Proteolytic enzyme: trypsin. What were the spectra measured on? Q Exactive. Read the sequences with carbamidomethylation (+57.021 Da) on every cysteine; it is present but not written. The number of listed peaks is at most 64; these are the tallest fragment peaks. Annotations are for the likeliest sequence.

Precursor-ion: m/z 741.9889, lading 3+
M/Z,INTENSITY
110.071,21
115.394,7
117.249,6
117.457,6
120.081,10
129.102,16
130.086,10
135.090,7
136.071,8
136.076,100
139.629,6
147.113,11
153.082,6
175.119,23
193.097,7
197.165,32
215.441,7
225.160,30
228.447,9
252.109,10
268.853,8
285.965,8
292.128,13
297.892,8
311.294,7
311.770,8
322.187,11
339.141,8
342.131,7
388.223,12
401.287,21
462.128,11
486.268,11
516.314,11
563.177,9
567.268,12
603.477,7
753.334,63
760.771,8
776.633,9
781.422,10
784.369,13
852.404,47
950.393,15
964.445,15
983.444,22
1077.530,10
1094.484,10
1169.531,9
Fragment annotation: 120.08 is imm. F; 136.08 is imm. Y; 153.08 is y2-NH3++; 175.12 is y1; 197.17 is a2; 225.16 is b2; 292.13 is int(YQ); 322.19 is y2; 388.22 is b3; 462.13 is int(CDEG); 567.27 is y4; 753.33 is y6; 852.40 is y7; 950.39 is b8; 983.44 is y8; 1094.48 is y9-NH3
Best hit: (+26)-VVYTCDEGYQMVGEMNFR - fairly confident, 85%
Monoisotopic mass: 2222.9435 Da | Precursor mass error: +0.6 ppm | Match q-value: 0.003 | Order not fixed by the main ion series: V1-V2, T4-G8, Y9-Q10, G13-E14, M15-N16